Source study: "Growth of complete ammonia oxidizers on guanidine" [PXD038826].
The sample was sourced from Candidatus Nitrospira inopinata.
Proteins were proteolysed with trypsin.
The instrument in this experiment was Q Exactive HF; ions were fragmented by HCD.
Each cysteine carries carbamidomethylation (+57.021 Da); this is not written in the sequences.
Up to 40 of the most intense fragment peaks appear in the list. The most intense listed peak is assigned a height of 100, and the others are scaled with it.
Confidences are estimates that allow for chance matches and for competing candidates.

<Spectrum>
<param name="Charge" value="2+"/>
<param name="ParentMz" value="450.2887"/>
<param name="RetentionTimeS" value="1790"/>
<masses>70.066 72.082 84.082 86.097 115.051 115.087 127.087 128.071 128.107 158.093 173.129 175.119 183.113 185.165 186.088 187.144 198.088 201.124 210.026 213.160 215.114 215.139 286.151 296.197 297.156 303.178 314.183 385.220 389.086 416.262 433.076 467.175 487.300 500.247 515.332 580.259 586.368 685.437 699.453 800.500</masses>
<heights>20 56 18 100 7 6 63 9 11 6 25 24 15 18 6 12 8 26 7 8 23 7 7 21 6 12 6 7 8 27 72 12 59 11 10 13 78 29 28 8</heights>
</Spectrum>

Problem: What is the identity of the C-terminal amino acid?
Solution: That is arginine (R).

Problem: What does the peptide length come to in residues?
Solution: Residue count: 9.

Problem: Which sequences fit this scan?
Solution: VTIVALAGR, probability 99%

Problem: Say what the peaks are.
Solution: 175.119 = y1, 303.178 = y3, 416.262 = y4, 487.300 = y5, 586.368 = y6, 699.453 = y7, 800.500 = y8, 201.124 = b2, 158.093 = y1-NH3, 215.114 = y2-NH3, 286.151 = y3-NH3, 183.113 = b2-H2O, 296.197 = b3-H2O, 173.129 = a2, 185.165 = internal-IV-CO, 187.144 = internal-TI-CO, 213.160 = internal-IV, 215.139 = internal-TI, 72.082 = immonium V, 86.097 = immonium L/I